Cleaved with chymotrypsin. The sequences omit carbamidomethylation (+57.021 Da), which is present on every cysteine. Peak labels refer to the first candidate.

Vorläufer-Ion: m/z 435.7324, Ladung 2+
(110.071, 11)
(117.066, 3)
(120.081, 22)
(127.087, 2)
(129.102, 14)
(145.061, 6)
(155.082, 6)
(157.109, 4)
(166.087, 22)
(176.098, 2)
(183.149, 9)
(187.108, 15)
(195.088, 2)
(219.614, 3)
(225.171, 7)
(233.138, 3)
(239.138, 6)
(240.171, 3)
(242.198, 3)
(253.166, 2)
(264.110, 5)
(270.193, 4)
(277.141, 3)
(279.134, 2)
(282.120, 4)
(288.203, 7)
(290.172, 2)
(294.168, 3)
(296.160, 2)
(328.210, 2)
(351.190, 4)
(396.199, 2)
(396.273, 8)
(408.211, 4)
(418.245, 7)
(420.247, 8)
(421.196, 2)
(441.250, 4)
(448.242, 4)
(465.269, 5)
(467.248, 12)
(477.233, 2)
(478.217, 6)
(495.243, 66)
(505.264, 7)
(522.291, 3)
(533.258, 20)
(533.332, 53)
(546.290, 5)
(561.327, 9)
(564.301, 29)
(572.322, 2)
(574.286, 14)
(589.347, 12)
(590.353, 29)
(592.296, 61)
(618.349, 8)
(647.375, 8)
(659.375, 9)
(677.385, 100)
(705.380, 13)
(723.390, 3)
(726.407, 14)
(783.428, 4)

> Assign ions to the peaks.
  677.385 a(7)+
  495.243 b(5)+
  592.296 b(6)+
  564.301 a(6)+
  166.087 y(1)+
  120.081 imm F
  726.407 y(6)+
  574.286 b(6)-H2O+
  705.380 b(7)+
  467.248 a(5)+
  589.347 y(5)+
  110.071 imm H
  478.217 b(5)-NH3+
  145.061 b(2)+
  264.110 b(3)-H2O+
  783.428 y(7)+
  448.242 int(HRGP)
  282.120 b(3)+
  351.190 int(GHR)
  408.211 int(GHRG)
  117.066 a(2)+
  219.614 b(4)++
  421.196 b(4)-NH3+
  572.322 y(5)-NH3+
  477.233 b(5)-H2O+

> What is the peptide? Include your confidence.
SGHRGPIF [very strong, 99%]

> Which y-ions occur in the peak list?
y1, y5, y6 and y7.

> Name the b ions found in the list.
b2, b3, b4, b5, b6 and b7.

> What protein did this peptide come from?
WD_REPEATS_REGION domain-containing protein (CELE_T02H6.1, A9D0C6), residues 235 to 242.

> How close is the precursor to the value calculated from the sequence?
Calculated m/z 435.7327 implies an error of -0.6 ppm.